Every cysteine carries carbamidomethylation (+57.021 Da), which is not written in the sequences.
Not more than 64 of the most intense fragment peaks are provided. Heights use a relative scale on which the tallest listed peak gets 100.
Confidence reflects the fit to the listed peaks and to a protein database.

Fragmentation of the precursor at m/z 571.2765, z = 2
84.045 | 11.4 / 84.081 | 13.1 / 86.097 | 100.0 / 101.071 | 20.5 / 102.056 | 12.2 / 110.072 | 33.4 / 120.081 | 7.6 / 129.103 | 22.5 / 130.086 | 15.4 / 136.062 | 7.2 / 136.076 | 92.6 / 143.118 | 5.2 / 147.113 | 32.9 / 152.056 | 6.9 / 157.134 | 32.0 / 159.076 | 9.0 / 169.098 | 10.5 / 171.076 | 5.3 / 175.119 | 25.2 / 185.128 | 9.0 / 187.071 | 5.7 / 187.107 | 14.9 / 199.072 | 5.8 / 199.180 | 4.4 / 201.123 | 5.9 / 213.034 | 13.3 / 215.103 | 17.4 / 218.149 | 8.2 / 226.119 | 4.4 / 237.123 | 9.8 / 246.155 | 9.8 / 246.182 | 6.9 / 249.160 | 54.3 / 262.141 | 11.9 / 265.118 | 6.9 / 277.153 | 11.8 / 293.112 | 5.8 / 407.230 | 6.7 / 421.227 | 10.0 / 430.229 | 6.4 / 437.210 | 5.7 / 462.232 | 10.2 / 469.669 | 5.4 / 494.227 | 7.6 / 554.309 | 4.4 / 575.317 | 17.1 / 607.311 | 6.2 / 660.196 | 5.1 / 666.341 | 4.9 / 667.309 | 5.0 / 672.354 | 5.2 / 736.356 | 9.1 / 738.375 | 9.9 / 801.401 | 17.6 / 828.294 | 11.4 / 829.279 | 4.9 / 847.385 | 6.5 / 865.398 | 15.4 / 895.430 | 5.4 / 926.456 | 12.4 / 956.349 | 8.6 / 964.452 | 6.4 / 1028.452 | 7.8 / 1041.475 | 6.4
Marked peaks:
mz,ion
147.113,y1
218.149,y2
494.227,y4
607.311,y5
736.356,y6
865.398,y7
1028.452,y8
277.153,b2
129.103,y1-18
130.086,y1-17
201.123,y2-17
430.229,y4-64
672.354,y6-64
801.401,y7-64
847.385,y7-18
249.160,a2
265.118,internal YE-28
293.112,internal YE
84.045,imm(E-18)
84.081,imm(K-17)
86.097,imm(L/I)
102.056,imm(E)
136.076,imm(Y)
Hits:
* LYEEIM[+15.9949]EAK 99%
Modified residues: oxidation on M6
Molecular formula: C50H80N10O18S
Theoretical neutral mass: 1140.5373 Da
Mass error: +1.0 ppm
Bond coverage: 7 of 8
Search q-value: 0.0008
Observed mass: 1140.538 Da
Order not fixed by the main ion series: M6-E7

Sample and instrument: The study's record names Caenorhabditis elegans and Homo sapiens. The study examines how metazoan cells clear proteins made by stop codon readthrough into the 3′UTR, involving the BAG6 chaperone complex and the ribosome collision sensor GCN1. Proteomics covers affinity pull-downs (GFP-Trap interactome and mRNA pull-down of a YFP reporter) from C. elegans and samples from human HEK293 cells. Cleavage enzyme: trypsin. Fragmentation by HCD; spectra measured on Q Exactive HF.